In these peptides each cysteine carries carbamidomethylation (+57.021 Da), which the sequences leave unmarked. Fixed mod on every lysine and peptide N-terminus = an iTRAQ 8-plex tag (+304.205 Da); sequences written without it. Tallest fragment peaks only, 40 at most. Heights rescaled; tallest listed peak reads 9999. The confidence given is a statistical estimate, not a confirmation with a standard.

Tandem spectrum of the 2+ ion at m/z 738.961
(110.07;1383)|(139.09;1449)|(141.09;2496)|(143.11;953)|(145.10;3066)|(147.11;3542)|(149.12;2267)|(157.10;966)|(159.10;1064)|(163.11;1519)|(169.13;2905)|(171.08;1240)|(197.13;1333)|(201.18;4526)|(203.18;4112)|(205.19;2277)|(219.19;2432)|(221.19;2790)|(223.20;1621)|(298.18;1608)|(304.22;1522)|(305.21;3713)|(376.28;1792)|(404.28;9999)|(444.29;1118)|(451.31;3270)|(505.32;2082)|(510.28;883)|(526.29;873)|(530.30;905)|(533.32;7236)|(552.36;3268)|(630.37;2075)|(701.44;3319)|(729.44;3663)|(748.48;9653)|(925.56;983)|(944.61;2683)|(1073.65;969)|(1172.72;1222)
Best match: VEPVPVTK, very high, 99%
Matched intensity: 58%
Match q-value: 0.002
Precursor neutral mass: 1475.907 Da
Order taken from the database: P5-V6
Ions assigned: 451.31: y1 +K, 552.36: y2 +T, 748.48: y4 +PV, 944.61: y6 +PV, 1073.65: y7 +E, 404.28: b1 +V, 533.32: b2 +E, 630.37: b3 +P, 729.44: b4 +V, 925.56: b6 +PV, 376.28: a1, 505.32: a2, 701.44: a4, 169.13: PV-CO internal, 197.13: PV internal, 298.18: PVT internal, 305.21: cleaved tag

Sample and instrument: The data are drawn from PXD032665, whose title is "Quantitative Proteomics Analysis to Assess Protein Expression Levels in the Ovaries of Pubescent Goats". The sample comes from Capra hircus. The sample: strain: Anhui white goat; material: ovary; itraq mix: prepubertal and pubertal ovaries. Peptides were generated by digestion with trypsin. Instrument | Q Exactive HF.